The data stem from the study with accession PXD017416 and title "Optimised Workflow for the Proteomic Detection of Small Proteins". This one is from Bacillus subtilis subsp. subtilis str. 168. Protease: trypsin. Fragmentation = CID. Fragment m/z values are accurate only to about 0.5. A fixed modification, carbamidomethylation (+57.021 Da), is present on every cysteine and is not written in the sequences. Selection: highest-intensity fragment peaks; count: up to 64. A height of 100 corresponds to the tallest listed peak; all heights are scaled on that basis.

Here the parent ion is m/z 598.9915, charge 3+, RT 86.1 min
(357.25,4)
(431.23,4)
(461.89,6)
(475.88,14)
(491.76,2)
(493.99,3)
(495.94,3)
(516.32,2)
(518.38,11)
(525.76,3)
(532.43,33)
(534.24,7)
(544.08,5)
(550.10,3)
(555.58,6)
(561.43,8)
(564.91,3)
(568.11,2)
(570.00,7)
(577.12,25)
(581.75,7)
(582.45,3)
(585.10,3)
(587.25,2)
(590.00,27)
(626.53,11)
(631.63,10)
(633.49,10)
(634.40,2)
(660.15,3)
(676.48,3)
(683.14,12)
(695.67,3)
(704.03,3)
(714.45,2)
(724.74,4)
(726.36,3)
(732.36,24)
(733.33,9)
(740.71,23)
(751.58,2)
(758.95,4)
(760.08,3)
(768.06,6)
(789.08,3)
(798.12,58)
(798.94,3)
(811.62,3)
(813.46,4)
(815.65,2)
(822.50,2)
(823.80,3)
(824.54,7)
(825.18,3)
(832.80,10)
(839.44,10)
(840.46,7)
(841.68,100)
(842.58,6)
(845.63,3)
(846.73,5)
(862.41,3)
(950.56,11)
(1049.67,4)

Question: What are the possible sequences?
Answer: ISDDIIRHIVVKEEE [99%]

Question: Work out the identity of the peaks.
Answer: b4 (431.23) | b8^2+ (475.88) | y8^2+ (491.76) | b9^2+ or y13^3+ (532.43) | y4 (534.24) | y9^2+ (570.00) | y10^2+ (626.53) | b11^2+ (631.63) | y5 (633.49) | y5 isotope (634.40) | y11^2+ (683.14) | y6 (732.36) | y6 isotope (733.33) | y12^2+ (740.71) | y13^2+ (798.12) | b7 (813.46) | y14^2+ (841.68) | y7 (845.63) | b8 (950.56)

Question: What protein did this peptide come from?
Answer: Small ribosomal subunit protein bS6 (rpsF, P21468), residues 81 to 95.

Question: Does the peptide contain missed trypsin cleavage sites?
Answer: Missed cleavages: 2; C-terminal to R7 and K12.